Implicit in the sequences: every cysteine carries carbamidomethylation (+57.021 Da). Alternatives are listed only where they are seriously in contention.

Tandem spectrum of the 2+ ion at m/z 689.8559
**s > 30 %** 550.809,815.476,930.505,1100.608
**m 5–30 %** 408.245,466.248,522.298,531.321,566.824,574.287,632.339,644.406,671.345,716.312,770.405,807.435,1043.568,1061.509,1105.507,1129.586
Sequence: DYGLDGNLKEVR
Match probability: 99%
Modified residues: none; Elemental formula: C59H95N17O21; Precursor error: +6.1 ppm; Cleavages seen: 8 of 11; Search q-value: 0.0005
Fragment matches:
408.245 y7^2
522.298 y9^2
531.321 y4
550.809 y10^2
632.339 y11^2
644.406 y5
815.476 y7
930.505 y8
1043.568 y9
1100.608 y10
1105.507 b10

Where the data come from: The sample was sourced from Arabidopsis thaliana. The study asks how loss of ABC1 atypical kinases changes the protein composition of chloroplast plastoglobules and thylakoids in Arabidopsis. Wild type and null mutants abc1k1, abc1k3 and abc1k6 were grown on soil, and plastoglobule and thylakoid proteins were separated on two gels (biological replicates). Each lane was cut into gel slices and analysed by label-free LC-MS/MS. Recorded for this sample: strain: Col-0; time: 2.5 weeks growth; medium: soil, 16 hour photoperiod. Digestion was done with trypsin. Spectra from Q Exactive.